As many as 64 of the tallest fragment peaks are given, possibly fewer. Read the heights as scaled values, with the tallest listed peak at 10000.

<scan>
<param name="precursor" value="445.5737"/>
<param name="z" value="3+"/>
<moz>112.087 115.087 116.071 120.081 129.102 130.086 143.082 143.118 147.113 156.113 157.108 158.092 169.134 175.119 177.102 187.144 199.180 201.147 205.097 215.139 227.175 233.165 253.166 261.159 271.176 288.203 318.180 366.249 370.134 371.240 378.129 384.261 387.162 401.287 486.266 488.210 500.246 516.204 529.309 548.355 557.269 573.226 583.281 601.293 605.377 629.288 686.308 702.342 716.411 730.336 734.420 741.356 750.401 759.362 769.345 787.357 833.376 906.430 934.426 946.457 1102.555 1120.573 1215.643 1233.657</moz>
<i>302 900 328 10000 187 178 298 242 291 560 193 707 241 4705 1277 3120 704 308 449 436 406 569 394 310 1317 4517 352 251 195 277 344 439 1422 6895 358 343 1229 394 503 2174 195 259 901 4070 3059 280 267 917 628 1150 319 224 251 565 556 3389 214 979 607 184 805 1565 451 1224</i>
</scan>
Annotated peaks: 112.09 (immonium R-NH3) | 120.08 (immonium F) | 157.11 (y1-H2O+) | 158.09 (y1-NH3+) | 175.12 (y1+) | 177.10 (GF-CO internal) | 187.14 (a2+) | 199.18 (LL-CO internal) | 201.15 (y3++) | 205.10 (GF internal) | 215.14 (b2+) | 227.18 (LL internal) | 233.17 (FL-CO internal) | 261.16 (FL internal) | 271.18 (y2-NH3+) | 288.20 (y2+) | 318.18 (GFL internal) | 371.24 (b3+) | 384.26 (y3-NH3+) | 387.16 (RDD internal) | 401.29 (y3+) | 486.27 (b4+) | 500.25 (LRDD internal) | 516.20 (RDDE internal) | 548.36 (y4+) | 583.28 (b5-H2O+) | 601.29 (b5+) | 605.38 (y5+) | 702.34 (a6+) | 716.41 (y6-H2O+) | 730.34 (b6+) | 734.42 (y6+) | 759.36 (a7+) | 769.35 (b7-H2O+) | 787.36 (b7+) | 906.43 (a8+) | 934.43 (b8+) | 946.46 (y8-H2O+) | 1102.56 (y9-H2O+) | 1120.57 (y9+) | 1215.64 (y10-H2O+) | 1233.66 (y10+)
Possible sequences: {"TLRDDEGFLLR": "secure, 99%"}
Modified residues: none; Monoisotopic mass: 1333.6990 Da; Precursor mass error: +0.2 ppm; Matched intensity: 90%; Backbone bonds with an ion: 10 of 10; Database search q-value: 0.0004; Neutral mass: 1333.699 Da

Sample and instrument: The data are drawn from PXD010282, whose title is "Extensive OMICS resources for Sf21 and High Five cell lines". Species in the dataset: Spodoptera frugiperda and Trichoplusia ni. Experimental condition: strain: Sf21; material: cells; extract: tryptic peptides, high pH reversed-phase prefractionated; method: MaxQuant Andromeda peak list, HCD FTMS. Proteolysis: trypsin. Charge deconvolution was applied to those fragments whose charge was readable.